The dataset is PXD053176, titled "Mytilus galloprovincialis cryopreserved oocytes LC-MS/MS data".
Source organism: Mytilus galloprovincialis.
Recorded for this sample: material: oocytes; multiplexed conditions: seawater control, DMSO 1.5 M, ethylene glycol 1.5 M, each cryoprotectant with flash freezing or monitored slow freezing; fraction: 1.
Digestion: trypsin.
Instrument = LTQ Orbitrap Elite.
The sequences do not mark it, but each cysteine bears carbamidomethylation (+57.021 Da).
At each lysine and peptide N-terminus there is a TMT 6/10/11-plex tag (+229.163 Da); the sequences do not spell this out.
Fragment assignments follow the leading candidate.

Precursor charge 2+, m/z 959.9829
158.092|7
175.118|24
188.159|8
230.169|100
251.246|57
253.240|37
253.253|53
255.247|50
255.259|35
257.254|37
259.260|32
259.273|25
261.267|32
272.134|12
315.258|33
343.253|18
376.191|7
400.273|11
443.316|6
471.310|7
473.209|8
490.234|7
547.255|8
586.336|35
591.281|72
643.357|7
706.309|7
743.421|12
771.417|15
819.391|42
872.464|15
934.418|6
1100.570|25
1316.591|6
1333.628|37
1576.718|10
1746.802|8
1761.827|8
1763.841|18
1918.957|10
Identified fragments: 175.12 y1, 376.19 y3, 490.23 y4, 591.28 y5, 706.31 y6, 819.39 y7, 934.42 y8, 1333.63 y12, 1576.72 y15, 343.25 b1, 400.27 b2, 471.31 b3, 586.34 b4, 643.36 b5, 771.42 b6, 872.46 b7, 1100.57 b9, 158.09 y1-NH3, 272.13 y2-NH3, 473.21 y4-NH3, 1316.59 y12-NH3, 315.26 a1, 443.32 a3, 743.42 a6, 1918.96 precursor, 230.17 whole tag
Possible identities:
  IGAN(deam)GQTIDIDTNSNR - high
Monoisotopic mass: 1917.9595 Da
Mass error: -4.3 ppm
Cleavages seen: 14 of 15
Protein's organism: Mytilus galloprovincialis
Observed mass: 1917.951 Da
Order taken from the database: S14-N15